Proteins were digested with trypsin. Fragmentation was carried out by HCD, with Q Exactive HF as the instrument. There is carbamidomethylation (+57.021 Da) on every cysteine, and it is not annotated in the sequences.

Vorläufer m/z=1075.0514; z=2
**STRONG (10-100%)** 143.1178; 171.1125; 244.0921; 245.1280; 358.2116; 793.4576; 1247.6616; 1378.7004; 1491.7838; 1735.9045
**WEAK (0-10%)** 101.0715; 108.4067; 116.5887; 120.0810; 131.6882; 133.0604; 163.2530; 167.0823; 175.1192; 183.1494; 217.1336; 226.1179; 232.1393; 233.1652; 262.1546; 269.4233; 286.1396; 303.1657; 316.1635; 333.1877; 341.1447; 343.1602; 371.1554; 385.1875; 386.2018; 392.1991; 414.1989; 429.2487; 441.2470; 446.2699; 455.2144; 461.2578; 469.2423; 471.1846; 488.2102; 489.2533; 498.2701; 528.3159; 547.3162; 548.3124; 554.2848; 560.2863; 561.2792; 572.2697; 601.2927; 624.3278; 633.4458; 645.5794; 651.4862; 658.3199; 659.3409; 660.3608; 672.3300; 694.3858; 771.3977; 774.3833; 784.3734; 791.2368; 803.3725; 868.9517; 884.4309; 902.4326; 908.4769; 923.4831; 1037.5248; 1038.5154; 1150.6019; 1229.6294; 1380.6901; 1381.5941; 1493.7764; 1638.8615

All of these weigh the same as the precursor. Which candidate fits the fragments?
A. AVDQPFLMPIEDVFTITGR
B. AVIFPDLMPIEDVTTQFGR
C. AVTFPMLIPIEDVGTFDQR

The answer is AVDQPFLMPIEDVFTITGR, option A. Matched b and y ions: 22 for A, 4 for B and 2 for C.

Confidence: almost certain, 99%
Fragment ions:
m/z 101.0715: imm(Q)
m/z 120.0810: imm(F)
m/z 143.1178: a2
m/z 171.1125: b2
m/z 175.1192: y1
m/z 217.1336: int. PF-28
m/z 226.1179: int. QP
m/z 232.1393: y2
m/z 244.0921: int. DQ
m/z 245.1280: int. PF
m/z 286.1396: b3
m/z 316.1635: y3-17
m/z 333.1877: y3
m/z 341.1447: int. DQP
m/z 343.1602: int. VDQ
m/z 358.2116: int. PFL
m/z 386.2018: a4
m/z 392.1991: int. FLM
m/z 414.1989: b4
m/z 429.2487: y4-17
m/z 446.2699: y4
m/z 455.2144: int. PIED
m/z 488.2102: int. DQPF
m/z 489.2533: int. PFLM
m/z 547.3162: y5
m/z 554.2848: int. PIEDV
m/z 624.3278: y11^2+
m/z 658.3199: b6
m/z 694.3858: y6
m/z 771.3977: b7
m/z 793.4576: y7
m/z 884.4309: b8-18
m/z 902.4326: b8
m/z 908.4769: y8
m/z 923.4831: y16-18^2+
m/z 1037.5248: y9
m/z 1150.6019: y10
m/z 1229.6294: y11-18
m/z 1247.6616: y11
m/z 1378.7004: y12
m/z 1491.7838: y13
m/z 1638.8615: y14
m/z 1735.9045: y15